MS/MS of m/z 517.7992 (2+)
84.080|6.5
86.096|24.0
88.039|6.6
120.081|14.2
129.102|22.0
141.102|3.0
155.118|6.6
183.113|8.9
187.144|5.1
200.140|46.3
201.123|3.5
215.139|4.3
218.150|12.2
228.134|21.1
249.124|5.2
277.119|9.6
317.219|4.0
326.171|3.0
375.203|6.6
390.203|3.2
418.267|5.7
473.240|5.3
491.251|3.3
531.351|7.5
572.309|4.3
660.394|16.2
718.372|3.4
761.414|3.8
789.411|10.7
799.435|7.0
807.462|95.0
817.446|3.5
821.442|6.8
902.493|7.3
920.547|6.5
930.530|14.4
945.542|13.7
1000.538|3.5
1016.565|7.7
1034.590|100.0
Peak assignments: y2 218.150; y3 317.219; y4 418.267; y5 531.351; y6 660.394; y7 807.462; y8 920.547; b2 228.134; b3 375.203; b6 718.372; b7 817.446; b8 945.542; y2-NH3 201.123; b7-H2O 799.435; a2 200.140; p 1034.590; int LT-CO 187.144; int LT 215.139; int FE-CO 249.124; int FE 277.119; int LFE 390.203; int FELT 491.251; immonium K-NH3 84.080; immonium L/I 86.096; immonium F 120.081
Putative peptide: NLFELTVKA
Probability correct: 99%
Runners-up: n/a
Formula: C48H79N11O14; Calculated mass: 1033.5808 Da; Precursor mass error: +2.9 ppm; Intensity explained: 79%; Cleavages seen: 8 of 8; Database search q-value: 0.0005; Protein match: Protocadherin Fat 4 (FAT4, Q6V0I7); Species: Homo sapiens; Observed mass: 1033.584 Da; Stretches of unproven order: none

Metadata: The sample was sourced from Homo sapiens. Recorded for this sample: run type: fraction series; strain: SK-N-MC expressing HLA-A*02:01; material: cells; health: Ewing sarcoma; treatment: untreated; extract: HLA class I peptides (bb7.2 immunoprecipitation); fraction: 8. The peptides under study were measured in the absence of a protease digestion step. What were the spectra measured on? Orbitrap Fusion.